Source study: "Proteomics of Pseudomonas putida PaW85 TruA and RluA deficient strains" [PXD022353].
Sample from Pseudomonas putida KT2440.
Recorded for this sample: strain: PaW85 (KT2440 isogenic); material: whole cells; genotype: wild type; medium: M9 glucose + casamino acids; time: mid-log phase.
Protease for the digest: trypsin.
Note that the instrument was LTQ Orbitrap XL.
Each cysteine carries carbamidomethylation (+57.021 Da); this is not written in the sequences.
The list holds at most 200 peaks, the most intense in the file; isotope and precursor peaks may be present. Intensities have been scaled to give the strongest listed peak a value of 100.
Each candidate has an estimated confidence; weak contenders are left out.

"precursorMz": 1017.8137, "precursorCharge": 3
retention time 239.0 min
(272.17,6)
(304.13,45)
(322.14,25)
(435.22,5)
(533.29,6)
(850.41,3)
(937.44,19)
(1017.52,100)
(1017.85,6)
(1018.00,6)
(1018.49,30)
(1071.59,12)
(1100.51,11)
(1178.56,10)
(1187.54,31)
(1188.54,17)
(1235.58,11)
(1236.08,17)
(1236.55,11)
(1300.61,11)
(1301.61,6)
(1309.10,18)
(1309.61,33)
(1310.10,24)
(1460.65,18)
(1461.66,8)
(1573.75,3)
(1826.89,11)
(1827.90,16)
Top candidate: GTYLFDNGNDKPGVICLSYSWMSDALK, 0.90
Formula: C136H203N33O43S2 | Backbone bonds with an ion: 12 of 26 | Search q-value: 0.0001 | Protein match: Tryptophan 2-monooxygenase (davB, Q88QV1) | Residues: 398-424 | Residues the ladder does not order: G1-Y3, D6-K11, P12-V14, W21-M22, S23-K27
Explained peaks: 304.13 -> b(3)-H2O, 322.14 -> b(3), 435.22 -> b(4), 533.29 -> y(5), 850.41 -> y(7), 937.44 -> y(8), 1100.51 -> y(9), 1187.54 -> y(10), 1188.54 -> y(10) M+1, 1235.58 -> y(22)++, 1236.08 -> y(22)++ M+1, 1300.61 -> y(11), 1301.61 -> y(11) M+1, 1309.10 -> y(23)++, 1309.61 -> y(23)++ M+1, 1460.65 -> y(12), 1461.66 -> y(12) M+1, 1573.75 -> y(13), 1826.89 -> y(16), 1827.90 -> y(16) M+1